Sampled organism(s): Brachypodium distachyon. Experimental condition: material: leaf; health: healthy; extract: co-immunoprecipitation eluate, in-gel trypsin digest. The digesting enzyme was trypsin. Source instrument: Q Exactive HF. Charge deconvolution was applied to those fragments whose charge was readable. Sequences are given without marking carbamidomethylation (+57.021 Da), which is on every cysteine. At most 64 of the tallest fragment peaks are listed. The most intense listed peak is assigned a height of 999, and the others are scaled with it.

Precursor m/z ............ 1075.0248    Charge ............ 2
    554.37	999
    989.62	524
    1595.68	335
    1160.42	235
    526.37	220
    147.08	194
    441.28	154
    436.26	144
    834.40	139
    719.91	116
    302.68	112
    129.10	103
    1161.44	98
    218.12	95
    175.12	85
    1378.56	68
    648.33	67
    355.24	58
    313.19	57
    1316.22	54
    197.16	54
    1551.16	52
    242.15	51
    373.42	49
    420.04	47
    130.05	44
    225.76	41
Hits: {"QIIAKEGQEEFAEDWLDK": "60%"}
What each peak is: 129.10 y1-H2O | 242.15 b2 | 355.24 b3 | 526.37 a5 | 554.37 b5 | 1595.68 y13